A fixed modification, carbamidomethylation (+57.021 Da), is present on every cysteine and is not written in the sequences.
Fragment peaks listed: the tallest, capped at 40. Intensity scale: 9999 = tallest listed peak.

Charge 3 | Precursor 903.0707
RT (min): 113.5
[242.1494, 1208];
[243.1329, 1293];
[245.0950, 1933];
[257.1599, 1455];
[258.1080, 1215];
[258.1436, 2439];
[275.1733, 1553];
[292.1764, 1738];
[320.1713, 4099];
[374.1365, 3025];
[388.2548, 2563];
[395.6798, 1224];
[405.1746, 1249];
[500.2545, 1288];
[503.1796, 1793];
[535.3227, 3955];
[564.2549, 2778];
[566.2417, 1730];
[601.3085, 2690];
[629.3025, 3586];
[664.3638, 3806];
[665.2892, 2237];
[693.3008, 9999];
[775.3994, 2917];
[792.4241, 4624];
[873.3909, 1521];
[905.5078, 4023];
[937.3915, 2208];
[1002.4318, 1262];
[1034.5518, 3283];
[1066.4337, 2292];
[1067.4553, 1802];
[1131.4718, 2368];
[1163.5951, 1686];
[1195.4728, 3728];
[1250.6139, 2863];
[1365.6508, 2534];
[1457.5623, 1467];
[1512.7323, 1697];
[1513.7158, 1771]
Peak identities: 275.17 [y2], 388.25 [y3], 535.32 [y4], 664.36 [y5], 792.42 [y6], 905.51 [y7], 1034.55 [y8], 1163.60 [y9], 1250.61 [y10], 1365.65 [y11], 1512.73 [y12], 320.17 [b2], 564.25 [b4], 693.30 [b5], 395.68 [b6 2+], 937.39 [b7], 1066.43 [b8], 1195.47 [b9], 1457.56 [b11], 257.16 [y2-H2O], 258.14 [y2-NH3], 775.40 [y6-NH3], 629.30 [b5-CH4SO], 873.39 [b7-CH4SO], 1002.43 [b8-CH4SO], 1131.47 [b9-CH4SO], 292.18 [a2], 242.15 [internal IQ], 243.13 [internal EI], 245.10 [internal PM[Oxidation]], 258.11 [internal QE], 374.14 [internal PM[Oxidation]E], 405.17 [internal QEF], 503.18 [internal EPM[Oxidation]E]
Peptide: RYPM[Oxidation]EPM[Oxidation]EEFDSEEIQEFLQK - firm, 99%
Modifications: oxidation on M4 and oxidation on M7
Error: +2.7 ppm
Matched intensity: 89%
Bond coverage: 17 of 20
Organism: Mytilus edulis
Residues whose order the peaks leave open: R1-Y2, P3-M4, Q20-K21

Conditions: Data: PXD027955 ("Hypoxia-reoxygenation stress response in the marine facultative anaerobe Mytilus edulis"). Sample origin: Mytilus edulis. Proteins were proteolysed with trypsin. Instrument used: Q Exactive.